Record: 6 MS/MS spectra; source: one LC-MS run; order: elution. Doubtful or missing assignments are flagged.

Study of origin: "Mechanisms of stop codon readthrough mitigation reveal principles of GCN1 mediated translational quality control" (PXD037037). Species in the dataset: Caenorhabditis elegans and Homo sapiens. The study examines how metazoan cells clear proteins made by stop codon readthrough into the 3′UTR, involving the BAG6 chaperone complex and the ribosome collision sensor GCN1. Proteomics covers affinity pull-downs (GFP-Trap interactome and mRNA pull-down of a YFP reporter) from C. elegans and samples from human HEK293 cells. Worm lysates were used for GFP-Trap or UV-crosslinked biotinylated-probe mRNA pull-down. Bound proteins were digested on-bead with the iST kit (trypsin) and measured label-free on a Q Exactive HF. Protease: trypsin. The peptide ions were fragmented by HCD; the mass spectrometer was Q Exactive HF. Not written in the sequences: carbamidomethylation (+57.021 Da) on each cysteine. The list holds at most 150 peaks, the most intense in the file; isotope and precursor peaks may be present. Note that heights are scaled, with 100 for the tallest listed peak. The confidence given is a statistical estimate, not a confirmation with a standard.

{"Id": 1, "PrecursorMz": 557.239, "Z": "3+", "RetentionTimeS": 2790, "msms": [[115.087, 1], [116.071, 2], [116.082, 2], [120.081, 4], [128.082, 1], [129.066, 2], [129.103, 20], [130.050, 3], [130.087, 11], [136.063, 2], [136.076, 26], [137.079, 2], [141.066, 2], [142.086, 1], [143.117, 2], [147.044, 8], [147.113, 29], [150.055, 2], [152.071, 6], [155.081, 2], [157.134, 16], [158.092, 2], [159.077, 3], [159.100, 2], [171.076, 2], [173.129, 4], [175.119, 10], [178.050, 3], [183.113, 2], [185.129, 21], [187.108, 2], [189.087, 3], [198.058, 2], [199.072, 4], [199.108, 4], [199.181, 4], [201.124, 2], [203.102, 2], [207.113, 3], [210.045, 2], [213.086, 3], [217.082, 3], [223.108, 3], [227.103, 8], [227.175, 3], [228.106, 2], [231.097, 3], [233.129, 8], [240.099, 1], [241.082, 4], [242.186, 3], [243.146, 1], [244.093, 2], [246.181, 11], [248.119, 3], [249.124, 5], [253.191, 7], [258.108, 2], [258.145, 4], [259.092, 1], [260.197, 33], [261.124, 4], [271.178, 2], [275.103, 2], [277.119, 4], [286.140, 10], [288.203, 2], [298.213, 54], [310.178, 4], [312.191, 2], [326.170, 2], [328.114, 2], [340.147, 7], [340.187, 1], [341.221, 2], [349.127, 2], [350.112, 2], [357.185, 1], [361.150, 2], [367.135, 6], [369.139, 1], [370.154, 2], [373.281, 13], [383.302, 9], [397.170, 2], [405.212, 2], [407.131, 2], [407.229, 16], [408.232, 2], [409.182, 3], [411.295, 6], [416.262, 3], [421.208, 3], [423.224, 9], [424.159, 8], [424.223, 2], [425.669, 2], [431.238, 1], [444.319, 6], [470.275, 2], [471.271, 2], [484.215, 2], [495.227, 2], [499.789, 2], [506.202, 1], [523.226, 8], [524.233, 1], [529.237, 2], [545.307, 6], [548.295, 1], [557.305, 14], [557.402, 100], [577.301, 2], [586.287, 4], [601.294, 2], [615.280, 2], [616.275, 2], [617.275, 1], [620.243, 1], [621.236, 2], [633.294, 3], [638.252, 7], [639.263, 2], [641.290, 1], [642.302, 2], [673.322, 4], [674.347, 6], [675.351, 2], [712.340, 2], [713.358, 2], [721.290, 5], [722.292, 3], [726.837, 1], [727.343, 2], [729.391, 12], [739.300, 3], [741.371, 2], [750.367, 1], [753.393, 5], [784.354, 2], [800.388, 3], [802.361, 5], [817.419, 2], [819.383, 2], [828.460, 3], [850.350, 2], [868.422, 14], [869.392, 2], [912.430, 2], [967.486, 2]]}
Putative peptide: DNHGVDTEESYP[Oxidation]YK
Reliability: 0.70
Ion assignments: y1-H2O (129.103); y1-NH3 (130.087); imm Y (136.076); imm Y isotope (137.079); y1 (147.113); y2 (310.178); b3-H2O (349.127); b3-NH3 (350.112); b7-H2O^2+ (361.150); b3 (367.135); b7^2+ (370.154); y3-H2O (405.212); b4-NH3 (407.131); internal HGVD (409.182); y3 (423.224); b4 (424.159); b8-H2O^2+ (425.669); b5-NH3 (506.202); b5 (523.226); b5 isotope (524.233); y4 (586.287); b6-H2O (620.243); b6 (638.252); y5 (673.322); b7-H2O (721.290); b7-H2O isotope (722.292); b7 (739.300); y6-H2O (784.354); y6 (802.361)

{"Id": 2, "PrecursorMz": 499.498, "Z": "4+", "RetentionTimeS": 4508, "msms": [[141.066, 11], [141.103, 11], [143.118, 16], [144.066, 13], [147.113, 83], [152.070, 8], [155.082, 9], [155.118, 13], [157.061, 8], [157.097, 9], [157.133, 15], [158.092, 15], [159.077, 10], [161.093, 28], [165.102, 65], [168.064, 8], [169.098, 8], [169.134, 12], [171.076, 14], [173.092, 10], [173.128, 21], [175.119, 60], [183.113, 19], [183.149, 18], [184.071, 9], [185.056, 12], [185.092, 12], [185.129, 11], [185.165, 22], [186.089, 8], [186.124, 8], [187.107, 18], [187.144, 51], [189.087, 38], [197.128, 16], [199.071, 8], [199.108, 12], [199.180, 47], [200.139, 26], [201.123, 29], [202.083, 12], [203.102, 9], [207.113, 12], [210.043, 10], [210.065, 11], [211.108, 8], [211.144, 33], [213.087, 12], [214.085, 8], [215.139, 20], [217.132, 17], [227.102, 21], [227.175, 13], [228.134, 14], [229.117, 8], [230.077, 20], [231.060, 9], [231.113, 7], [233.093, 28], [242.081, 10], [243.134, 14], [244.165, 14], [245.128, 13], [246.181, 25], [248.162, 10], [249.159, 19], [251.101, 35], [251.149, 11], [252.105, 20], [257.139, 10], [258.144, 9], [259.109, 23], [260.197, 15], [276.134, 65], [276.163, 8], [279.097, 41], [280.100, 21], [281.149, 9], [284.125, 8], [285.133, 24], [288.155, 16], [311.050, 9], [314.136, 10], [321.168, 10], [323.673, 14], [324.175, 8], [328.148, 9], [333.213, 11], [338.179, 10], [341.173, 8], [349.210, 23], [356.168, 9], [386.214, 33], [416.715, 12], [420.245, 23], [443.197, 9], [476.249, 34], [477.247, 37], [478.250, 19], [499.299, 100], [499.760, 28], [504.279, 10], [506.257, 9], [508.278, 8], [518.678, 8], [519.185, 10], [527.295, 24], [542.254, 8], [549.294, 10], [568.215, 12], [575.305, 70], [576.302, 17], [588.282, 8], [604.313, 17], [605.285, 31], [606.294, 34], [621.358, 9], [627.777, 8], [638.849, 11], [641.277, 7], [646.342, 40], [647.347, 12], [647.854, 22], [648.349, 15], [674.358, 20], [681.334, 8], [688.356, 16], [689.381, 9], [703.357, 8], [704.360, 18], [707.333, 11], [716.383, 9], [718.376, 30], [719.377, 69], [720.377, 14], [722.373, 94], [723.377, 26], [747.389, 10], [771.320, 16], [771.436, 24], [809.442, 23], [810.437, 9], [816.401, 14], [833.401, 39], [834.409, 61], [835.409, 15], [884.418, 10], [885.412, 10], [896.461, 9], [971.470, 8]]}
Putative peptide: NDDAFHPLLHSTPESSVK picked at isotope +1
Reliability: 0.99
Formula: C87H132N24O30 | Bond coverage: 10 of 17
Ion assignments: y1 (147.113); a2 (202.083); b2 (230.077); y2 (246.181); y6^2+ (323.673); y6^2+ isotope (324.175); y3 (333.213); y4 (420.245); y5 (549.294); y12-H2O^2+ (638.849); y6 (646.342); y6 isotope (647.347); y12^2+ (647.854); y12^2+ isotope (648.349); y13^2+ (716.383); y7 (747.389)

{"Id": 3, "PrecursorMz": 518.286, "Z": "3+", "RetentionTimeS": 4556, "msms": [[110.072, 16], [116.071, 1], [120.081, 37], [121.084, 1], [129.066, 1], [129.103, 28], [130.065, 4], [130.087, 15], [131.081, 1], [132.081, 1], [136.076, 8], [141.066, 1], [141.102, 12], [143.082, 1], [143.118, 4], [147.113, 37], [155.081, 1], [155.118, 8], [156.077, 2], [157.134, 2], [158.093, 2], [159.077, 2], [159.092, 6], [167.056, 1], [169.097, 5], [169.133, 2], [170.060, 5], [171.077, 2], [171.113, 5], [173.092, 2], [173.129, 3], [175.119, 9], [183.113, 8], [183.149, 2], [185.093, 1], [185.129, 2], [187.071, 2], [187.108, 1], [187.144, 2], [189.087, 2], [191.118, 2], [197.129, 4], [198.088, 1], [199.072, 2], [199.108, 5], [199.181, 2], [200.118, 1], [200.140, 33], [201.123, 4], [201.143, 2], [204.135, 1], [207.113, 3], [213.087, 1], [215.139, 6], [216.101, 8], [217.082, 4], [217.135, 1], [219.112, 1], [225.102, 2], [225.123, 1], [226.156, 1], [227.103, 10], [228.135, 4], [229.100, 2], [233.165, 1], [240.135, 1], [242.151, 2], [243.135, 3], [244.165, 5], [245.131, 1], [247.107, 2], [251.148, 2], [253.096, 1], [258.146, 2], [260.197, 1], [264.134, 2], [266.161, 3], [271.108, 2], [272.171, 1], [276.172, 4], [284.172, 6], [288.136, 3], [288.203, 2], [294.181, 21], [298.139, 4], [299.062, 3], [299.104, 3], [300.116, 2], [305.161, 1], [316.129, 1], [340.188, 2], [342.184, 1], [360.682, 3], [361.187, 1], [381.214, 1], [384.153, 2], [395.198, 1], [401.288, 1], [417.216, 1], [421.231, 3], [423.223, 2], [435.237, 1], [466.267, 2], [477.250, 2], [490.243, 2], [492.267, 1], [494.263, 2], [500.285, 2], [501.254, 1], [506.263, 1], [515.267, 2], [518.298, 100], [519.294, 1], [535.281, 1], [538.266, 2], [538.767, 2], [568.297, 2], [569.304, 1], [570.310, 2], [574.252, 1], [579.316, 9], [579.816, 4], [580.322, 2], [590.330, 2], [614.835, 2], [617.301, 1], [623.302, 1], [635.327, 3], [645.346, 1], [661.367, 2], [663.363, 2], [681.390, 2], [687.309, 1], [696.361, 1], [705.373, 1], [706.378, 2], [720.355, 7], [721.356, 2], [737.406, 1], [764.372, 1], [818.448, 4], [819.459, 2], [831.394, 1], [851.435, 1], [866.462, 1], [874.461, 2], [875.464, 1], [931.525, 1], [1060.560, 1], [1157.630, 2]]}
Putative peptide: NIPAPEIHIFHHK
Reliability: 0.99
Formula: C73H109N21O17 | Bond coverage: 10 of 12
Ion assignments: imm H (110.072); imm F (120.081); imm F isotope (121.084); y1-H2O (129.103); y1-NH3 (130.087); y1 (147.113); a2 (200.140); a2 isotope (201.143); b2 (228.135); y2-H2O (266.161); y2 (284.172); internal APE (298.139); internal PEI (340.188); y3 (421.231); y7^2+ (466.267); internal HIFH (535.281); y4 (568.297); y4 isotope (569.304); y9-H2O^2+ (570.310); y9^2+ (579.316); y9^2+ isotope (579.816); y9^2+ 2nd isotope (580.322); internal PEIHI (590.330); y10^2+ (614.835); y11^2+ (663.363); y5 (681.390); y6 (818.448); y6 isotope (819.459); y7 (931.525); y9 (1157.630)

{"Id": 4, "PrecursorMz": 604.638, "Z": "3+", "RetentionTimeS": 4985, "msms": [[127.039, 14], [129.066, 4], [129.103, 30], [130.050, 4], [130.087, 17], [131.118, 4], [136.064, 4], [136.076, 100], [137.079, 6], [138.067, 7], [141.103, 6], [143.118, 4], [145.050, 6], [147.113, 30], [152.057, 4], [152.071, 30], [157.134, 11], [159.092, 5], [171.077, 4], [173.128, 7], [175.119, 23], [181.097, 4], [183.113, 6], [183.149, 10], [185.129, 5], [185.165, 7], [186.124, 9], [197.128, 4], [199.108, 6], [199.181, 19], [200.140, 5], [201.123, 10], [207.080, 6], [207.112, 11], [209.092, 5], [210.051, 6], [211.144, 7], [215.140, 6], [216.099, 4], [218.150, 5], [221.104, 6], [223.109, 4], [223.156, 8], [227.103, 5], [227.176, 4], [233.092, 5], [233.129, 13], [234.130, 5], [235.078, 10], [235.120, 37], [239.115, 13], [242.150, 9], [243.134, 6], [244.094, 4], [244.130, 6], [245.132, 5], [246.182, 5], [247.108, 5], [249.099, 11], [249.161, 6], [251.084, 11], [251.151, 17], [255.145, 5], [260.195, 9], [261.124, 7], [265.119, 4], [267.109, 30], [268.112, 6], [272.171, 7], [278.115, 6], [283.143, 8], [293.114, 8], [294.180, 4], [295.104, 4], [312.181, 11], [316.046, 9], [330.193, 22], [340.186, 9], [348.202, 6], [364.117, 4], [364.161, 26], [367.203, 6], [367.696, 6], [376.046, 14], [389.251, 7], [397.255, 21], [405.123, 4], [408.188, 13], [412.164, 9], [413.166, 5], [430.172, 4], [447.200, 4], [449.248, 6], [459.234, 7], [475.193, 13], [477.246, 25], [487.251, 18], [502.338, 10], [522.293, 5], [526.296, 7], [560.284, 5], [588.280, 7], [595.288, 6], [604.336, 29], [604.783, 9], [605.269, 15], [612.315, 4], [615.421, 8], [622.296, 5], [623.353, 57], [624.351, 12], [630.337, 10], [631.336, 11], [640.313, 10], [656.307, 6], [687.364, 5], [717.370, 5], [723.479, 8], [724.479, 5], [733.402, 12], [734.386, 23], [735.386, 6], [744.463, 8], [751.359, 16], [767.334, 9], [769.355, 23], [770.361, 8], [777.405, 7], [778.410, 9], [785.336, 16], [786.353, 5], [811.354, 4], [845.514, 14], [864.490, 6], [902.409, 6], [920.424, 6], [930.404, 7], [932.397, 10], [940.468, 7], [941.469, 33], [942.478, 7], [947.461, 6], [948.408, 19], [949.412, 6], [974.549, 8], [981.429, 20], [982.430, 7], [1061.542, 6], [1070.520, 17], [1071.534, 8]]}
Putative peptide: none found

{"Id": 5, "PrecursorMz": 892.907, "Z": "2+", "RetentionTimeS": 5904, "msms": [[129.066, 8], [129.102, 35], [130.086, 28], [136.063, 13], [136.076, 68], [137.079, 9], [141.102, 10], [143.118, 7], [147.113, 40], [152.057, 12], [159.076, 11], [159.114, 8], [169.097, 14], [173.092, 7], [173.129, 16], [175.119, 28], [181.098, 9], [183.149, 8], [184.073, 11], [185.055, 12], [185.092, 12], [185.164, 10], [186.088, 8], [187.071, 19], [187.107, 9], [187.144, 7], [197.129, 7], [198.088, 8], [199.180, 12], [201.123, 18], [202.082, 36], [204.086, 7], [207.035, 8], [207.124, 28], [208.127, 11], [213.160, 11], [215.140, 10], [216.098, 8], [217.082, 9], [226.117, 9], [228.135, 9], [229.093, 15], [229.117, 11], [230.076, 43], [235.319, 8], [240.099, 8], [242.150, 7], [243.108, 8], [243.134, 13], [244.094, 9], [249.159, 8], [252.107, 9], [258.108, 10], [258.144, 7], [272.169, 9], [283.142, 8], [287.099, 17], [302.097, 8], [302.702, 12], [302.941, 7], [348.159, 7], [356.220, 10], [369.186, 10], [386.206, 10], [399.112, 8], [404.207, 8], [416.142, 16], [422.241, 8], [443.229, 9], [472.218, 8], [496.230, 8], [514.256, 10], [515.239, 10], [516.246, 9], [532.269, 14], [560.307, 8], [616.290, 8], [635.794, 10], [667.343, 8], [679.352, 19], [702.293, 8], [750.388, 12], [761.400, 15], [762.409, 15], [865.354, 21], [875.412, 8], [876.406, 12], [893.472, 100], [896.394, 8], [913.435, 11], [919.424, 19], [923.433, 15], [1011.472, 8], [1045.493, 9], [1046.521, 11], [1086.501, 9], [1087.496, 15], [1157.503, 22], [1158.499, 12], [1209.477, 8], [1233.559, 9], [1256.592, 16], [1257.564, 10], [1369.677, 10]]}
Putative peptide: NN[Deamidated]GELVDEYAFQEQK
Reliability: 0.90
Also possible: N[Deamidated]NGELVDEYAFQEQK (prob. 0.10)
Formula: C77H113N19O30 | Bond coverage: 11 of 14
Ion assignments (top candidate): y1-H2O (129.102); y1-NH3 (130.086); imm Y (136.076); imm Y isotope (137.079); y1 (147.113); a2 (202.082); b2 (230.076); y2-NH3 (258.144); b3 (287.099); internal N[Deamidated]GE (302.097); y3-H2O (386.206); b4-NH3 (399.112); y3 (404.207); b4 (416.142); y4-H2O (514.256); y4-NH3 (515.239); y4 (532.269); y5 (679.352); y6 (750.388); y7 (913.435); y9 (1157.503); y9 isotope (1158.499); y10 (1256.592); y11 (1369.677)

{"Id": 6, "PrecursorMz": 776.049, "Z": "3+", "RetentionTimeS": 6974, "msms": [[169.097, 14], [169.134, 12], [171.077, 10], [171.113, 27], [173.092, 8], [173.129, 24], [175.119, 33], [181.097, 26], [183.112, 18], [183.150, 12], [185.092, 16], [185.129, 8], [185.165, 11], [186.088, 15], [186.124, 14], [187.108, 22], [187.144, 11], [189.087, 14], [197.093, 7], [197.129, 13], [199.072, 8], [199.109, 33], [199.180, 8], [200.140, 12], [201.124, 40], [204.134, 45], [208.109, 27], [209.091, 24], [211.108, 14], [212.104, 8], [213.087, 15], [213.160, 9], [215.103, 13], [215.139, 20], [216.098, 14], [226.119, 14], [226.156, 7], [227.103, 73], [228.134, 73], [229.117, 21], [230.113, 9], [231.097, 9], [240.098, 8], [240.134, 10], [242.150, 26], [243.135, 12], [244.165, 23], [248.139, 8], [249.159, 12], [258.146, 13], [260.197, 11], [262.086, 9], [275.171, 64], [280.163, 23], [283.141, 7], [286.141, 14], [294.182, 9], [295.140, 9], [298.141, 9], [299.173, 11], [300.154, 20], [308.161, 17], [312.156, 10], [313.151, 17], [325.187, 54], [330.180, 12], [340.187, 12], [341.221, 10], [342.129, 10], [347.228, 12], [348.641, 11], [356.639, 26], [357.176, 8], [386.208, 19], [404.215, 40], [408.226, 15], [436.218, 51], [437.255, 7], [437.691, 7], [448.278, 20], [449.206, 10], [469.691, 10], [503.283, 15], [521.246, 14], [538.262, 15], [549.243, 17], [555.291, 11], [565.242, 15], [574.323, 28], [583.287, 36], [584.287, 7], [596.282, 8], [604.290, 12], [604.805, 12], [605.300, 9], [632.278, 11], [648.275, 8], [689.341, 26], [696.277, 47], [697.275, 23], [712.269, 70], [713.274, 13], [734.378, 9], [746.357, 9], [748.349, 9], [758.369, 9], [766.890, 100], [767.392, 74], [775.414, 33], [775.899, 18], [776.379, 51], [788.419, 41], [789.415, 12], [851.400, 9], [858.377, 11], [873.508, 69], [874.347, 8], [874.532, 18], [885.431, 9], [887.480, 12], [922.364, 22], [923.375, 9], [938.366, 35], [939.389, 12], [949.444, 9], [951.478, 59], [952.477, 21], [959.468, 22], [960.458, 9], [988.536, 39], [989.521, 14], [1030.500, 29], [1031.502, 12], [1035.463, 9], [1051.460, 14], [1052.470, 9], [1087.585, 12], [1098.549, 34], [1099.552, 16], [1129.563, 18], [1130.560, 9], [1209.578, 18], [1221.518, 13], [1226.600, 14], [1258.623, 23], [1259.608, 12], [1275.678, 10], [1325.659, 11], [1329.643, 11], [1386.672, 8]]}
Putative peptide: RDNYM[Dioxidation]PEISTVDPSQLTSIK
Reliability: 0.90
Formula: C98H160N26O37S | Bond coverage: 10 of 19
Ion assignments: y2 (260.197); y3 (347.228); b5^2+ (356.639); y8^2+ (437.255); y4 (448.278); b7^2+ (469.691); a4 (521.246); b4 (549.243); b5 (712.269); b5 isotope (713.274); y8 (873.508); b7 (938.366); y9 (988.536); b8 (1051.460); b8 isotope (1052.470); y10 (1087.585); b10-H2O (1221.518); y12 (1275.678)